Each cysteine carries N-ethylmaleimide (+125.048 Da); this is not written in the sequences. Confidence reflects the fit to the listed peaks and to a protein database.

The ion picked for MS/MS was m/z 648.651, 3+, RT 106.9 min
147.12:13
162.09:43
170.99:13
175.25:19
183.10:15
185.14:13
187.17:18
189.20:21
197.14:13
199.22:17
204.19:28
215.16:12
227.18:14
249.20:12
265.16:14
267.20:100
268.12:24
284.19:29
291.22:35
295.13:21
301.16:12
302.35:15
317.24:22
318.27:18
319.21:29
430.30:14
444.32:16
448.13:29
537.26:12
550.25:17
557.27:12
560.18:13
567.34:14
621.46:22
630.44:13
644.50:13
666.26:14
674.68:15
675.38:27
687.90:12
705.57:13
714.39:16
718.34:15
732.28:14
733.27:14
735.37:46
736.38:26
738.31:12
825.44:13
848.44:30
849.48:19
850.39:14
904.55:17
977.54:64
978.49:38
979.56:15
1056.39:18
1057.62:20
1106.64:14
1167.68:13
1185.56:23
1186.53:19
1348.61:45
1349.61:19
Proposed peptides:
- FFSTLYENCFHILGK (confidence 99%)
Monoisotopic mass: 1942.9288 Da
Share of listed intensity explained: 30%
Bond coverage: 10 of 14
From protein: Exportin-5 (XPO5, Q9HAV4)
Residues: 839-853
Taxon: Homo sapiens
Order not shown by the fragments: S3-L5, N8-C9
Interpreted peaks: 147.12 = y1; 204.19 = y2; 317.24 = y3; 430.30 = y4; 567.34 = y5; 284.19 = y5^2; 714.39 = y6; 1056.39 = y8; 1185.56 = y9; 1348.61 = y10; 674.68 = y10^2; 825.44 = y13^2; 295.13 = b2; 267.20 = a2; 1186.53 = y9 isotope; 1349.61 = y10 isotope

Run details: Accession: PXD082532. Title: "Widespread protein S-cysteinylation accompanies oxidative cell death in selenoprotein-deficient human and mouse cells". The study's record names Homo sapiens and Mus musculus. The study asks whether disrupting selenocysteine metabolism upstream of GPX4 drives oxidative cell death, measuring protein S-cysteinylation. PSTK-knockout human HT-1080 cells and Txnrd1-knockout mouse Pfa1 cells were treated with or without buthionine sulfoximine to deplete glutathione, in the presence of liproxstatin-1, and cysteinylated, NEM-capped and unmodified cysteines were quantified in the same run. Protein cleavage by trypsin. Recorded with HCD fragmentation (instrument: Orbitrap Fusion Lumos). The fragment scans are low resolution (about ±0.5 m/z).